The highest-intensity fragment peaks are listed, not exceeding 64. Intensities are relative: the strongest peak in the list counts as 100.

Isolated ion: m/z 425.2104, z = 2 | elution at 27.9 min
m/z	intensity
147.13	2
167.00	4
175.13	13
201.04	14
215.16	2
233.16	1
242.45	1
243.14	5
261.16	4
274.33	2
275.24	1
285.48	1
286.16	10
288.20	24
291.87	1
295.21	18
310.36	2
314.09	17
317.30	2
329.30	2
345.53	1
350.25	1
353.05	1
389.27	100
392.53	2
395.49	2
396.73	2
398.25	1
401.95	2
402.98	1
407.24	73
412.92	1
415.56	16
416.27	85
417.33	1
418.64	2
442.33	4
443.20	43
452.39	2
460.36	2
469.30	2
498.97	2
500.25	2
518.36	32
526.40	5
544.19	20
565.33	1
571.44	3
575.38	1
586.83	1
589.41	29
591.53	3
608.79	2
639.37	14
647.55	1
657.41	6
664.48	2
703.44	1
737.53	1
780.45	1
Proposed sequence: EMAETLR, probability 99%
Modified residues: none; Precursor mass error: +0.1 ppm; Explained intensity: 69%; Bonds covered: 5 of 6; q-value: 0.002; Species: Bacillus subtilis
Identified fragments: y3 at 389.27 | prec-H2O 2+ at 416.27 | b4-H2O at 443.20 | y4 at 518.36 | y5 at 589.41 | y2 at 288.20 | b5-H2O at 544.19 | y5 2+ at 295.21 | b3-H2O at 314.09 | y1 at 175.13 | y5-H2O 2+ at 286.16 | b6-H2O at 657.41 | b2-H2O at 243.14 | b2 at 261.16 | y5-H2O at 571.44 | y4-H2O at 500.25

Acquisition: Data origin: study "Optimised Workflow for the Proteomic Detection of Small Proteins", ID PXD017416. The biological source of the sample is Bacillus subtilis subsp. subtilis str. 168. Recorded for this sample: strain: 168 trp+; material: cells; extract: trypsin digest; method: LTQ Orbitrap Elite, CID. Cleavage enzyme: trypsin. How were the ions fragmented? By CID. Fragments were measured at unit resolution, so match them within 0.5 m/z.